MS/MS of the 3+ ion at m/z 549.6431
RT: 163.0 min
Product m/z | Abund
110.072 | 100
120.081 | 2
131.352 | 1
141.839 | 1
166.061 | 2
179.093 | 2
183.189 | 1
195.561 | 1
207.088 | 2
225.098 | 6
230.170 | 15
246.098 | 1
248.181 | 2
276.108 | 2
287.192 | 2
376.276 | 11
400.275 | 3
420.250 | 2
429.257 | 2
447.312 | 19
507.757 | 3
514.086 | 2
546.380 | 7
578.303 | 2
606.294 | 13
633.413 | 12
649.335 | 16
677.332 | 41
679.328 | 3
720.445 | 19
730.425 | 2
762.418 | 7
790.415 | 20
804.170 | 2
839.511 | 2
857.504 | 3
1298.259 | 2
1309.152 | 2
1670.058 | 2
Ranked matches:
- [+229.1629]-GLC[+45.9877]GAIHSSVAK[+229.1629], probability 99%
Mods: a TMT 6/10/11-plex tag on the N-terminus, methylthio (MMTS) blocking on C3 and a TMT 6/10/11-plex tag on K12
Molecular formula: C65[13C]8H125N17[15N]2O19S2
Mass error: +1.5 ppm
Matched intensity: 91%
Cleavages seen: 10 of 11
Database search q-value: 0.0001
From protein: ATP synthase subunit gamma (ATP5F1C, G1SM77)
Protein positions: 101-112
Species: Oryctolagus cuniculus
Observed mass: 1645.907 Da
Order not fixed by the main ion series: C3-G4
Interpreted peaks:
110.072,imm. H
207.088,HS-H2O internal
225.098,HS internal
230.170,intact tag
287.192,b1
376.276,y1
400.275,b2
420.250,y6-H2O^2
429.257,y6^2
447.312,y2
507.757,b8^2
546.380,y3
578.303,a4
606.294,b4
633.413,y4
649.335,a5
677.332,b5
720.445,y5
762.418,a6
790.415,b6
857.504,y6

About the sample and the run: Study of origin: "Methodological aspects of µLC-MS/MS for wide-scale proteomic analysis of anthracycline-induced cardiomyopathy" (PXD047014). Taxon: Oryctolagus cuniculus. Conditions of this sample: strain: New Zealand White; material: left ventricular myocardium; tmt channels: daunorubicin-treated and saline control, 3 animals each. Digest: trypsin. These are HCD spectra acquired on Q Exactive.